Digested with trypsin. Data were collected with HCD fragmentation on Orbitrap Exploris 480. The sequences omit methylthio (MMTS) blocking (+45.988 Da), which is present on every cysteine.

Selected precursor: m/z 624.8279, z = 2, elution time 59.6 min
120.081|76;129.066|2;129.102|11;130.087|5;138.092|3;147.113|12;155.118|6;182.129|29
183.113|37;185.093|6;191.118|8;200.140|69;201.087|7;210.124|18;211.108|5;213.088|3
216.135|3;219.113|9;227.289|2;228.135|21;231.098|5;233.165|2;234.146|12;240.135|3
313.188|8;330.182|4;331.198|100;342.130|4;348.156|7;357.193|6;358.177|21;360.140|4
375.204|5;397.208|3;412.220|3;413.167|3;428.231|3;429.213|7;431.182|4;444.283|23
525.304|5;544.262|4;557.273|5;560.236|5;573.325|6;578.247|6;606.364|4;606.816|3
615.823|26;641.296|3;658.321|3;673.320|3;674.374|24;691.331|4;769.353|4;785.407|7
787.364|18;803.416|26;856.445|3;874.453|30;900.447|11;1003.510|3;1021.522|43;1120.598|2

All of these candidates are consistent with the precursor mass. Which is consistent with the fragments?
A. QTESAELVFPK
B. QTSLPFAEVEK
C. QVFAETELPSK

C fits best. How many b and y ions match? 2 for A, 2 for B and 12 for C.

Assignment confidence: 99%
Fragment assignments:
* 120.081 = immonium F
* 129.102 = y(1)-H2O
* 130.087 = y(1)-NH3
* 147.113 = y(1)
* 185.093 = internal PS
* 191.118 = internal FA-CO
* 200.140 = a(2)
* 201.087 = internal AE
* 210.124 = b(2)-H2O
* 211.108 = b(2)-NH3
* 213.088 = internal ET-H2O
* 216.135 = y(2)-H2O
* 219.113 = internal FA
* 228.135 = b(2)
* 231.098 = internal ET
* 234.146 = y(2)
* 313.188 = y(3)-H2O
* 331.198 = y(3)
* 342.130 = internal ETE-H2O
* 348.156 = internal FAE
* 357.193 = b(3)-H2O
* 358.177 = b(3)-NH3
* 360.140 = internal ETE
* 375.204 = b(3)
* 428.231 = b(4)-H2O
* 429.213 = b(4)-NH3
* 444.283 = y(4)
* 557.273 = b(5)-H2O
* 573.325 = y(5)
* 615.823 = parent-H2O^2+
* 658.321 = b(6)-H2O
* 674.374 = y(6)
* 785.407 = y(7)-H2O
* 787.364 = b(7)-H2O
* 803.416 = y(7)
* 856.445 = y(8)-H2O
* 874.453 = y(8)
* 900.447 = b(8)-H2O
* 1003.510 = y(9)-H2O
* 1021.522 = y(9)
* 1120.598 = y(10)